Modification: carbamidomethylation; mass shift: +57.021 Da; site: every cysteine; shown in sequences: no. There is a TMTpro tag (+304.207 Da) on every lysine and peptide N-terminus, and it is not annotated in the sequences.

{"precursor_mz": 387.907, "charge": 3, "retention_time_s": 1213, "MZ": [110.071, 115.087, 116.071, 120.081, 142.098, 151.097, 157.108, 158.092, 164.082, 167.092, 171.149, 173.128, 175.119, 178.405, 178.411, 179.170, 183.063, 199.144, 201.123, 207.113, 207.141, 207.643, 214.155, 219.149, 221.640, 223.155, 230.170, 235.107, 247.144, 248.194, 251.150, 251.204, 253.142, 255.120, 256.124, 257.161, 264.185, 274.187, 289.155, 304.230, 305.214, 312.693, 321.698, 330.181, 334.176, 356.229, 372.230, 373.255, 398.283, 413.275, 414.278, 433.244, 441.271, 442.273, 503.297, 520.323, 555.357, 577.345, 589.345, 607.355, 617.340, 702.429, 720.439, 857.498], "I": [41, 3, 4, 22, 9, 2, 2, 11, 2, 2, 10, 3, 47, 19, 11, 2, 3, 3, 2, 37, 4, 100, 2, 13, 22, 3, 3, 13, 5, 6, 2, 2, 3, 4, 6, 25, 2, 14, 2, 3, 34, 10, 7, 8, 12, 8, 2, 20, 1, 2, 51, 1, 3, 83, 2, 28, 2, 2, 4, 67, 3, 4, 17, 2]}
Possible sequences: {"HLSFVVR": "very high"}
Modified residues: only the fixed ones
Molecular formula: C48[13C]7H89N13[15N]2O12
Calculated mass: 1160.6991 Da
Share of listed intensity explained: 74%
Bonds covered: 6 of 6
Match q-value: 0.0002
Order not fixed by the main ion series: none
Peaks accounted for: y1 +R 175.119 | y2 +V 274.187 | y3 +V 373.255 | y4 +F 520.323 | y5 +S 607.355 | y6 +L 720.439 | b1 +H 442.273 | b1^2 221.640 | b2 +L 555.357 | b3^2 +S 321.698 | y1-H2O 157.108 | y1-NH3 158.092 | y2-NH3 257.161 | y3-NH3 356.229 | y4-NH3 503.297 | y5-H2O 589.345 | y6-H2O 702.429 | b3-H2O^2 312.693 | a1 414.278 | internal VV-CO 171.149 | internal LS-CO 173.128 | internal VV 199.144 | internal LS 201.123 | internal SF-CO 207.113 | internal FV-CO 219.149 | internal SF 235.107 | internal FV 247.144 | internal SFV 334.176 | internal SFVV 433.244 | immonium H 110.071 | immonium F 120.081 | intact tag 305.214

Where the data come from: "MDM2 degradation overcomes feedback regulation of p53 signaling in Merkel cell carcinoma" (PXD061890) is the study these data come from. Organism: Homo sapiens. The enzyme used for digestion was trypsin. The spectra come from Orbitrap Fusion Lumos, and fragmentation was by HCD.